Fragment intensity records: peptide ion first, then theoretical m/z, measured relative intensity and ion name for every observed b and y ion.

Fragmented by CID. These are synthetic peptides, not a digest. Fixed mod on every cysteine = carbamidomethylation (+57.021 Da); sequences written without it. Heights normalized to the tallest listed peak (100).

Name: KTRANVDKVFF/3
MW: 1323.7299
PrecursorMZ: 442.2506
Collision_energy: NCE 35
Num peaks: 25
166.086 13 y1
193.629 1 b3^2
229.148 1 b4^2
286.169 1 b5^2
313.155 21 y2
335.703 1 b6^2
377.710 17 y6^2
386.251 1 b3
393.217 8 b7^2
412.223 1 y3
434.732 1 y7^2
457.264 6 b8^2
457.288 6 b4
470.250 1 y8^2
506.799 9 b9^2
540.318 4 y4
548.301 6 y9^2
580.333 30 b10^2
598.825 100 y10^2
655.345 7 y5
670.399 1 b6
754.413 2 y6
785.426 2 b7
868.456 1 y7
939.493 1 y8

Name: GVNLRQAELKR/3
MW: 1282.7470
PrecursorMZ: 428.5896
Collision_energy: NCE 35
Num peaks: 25
152.111 1 y2^2
157.097 4 b2
175.119 3 y1
208.653 3 y3^2
271.140 2 b3
273.174 1 y4^2
303.214 3 y2
308.692 1 y5^2
334.696 1 b6^2
384.224 2 b4
416.298 13 y3
434.735 1 b8^2
450.772 7 y7^2
491.277 1 b9^2
507.314 14 y8^2
540.325 1 b5
545.341 4 y4
555.325 2 b10^2
564.336 100 y9^2
616.378 2 y5
668.384 1 b6
739.421 1 b7
744.436 1 y6
868.464 1 b8
981.548 1 b9

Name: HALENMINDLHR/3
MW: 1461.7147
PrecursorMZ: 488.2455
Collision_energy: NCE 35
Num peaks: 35
156.593 1 y2^2
175.119 5 y1
209.103 5 b2
213.135 3 y3^2
226.119 1 b4^2
270.648 1 y4^2
283.140 1 b5^2
312.178 7 y2
322.187 2 b3
327.670 13 y5^2
348.660 7 b6^2
384.212 14 y6^2
405.202 4 b7^2
425.262 10 y3
449.732 4 y7^2
451.230 4 b4
462.224 1 b8^2
506.753 3 y8^2
519.737 1 b9^2
540.289 15 y4
565.273 37 b5
571.275 4 y9^2
576.279 1 b10^2
627.817 23 y10^2
644.809 12 b11^2
654.332 100 y5
663.335 17 y11^2
696.313 76 b6
767.416 12 y6
809.397 10 b7
898.456 1 y7
923.440 1 b8
1012.499 1 y8
1038.467 4 b9
1151.551 1 b10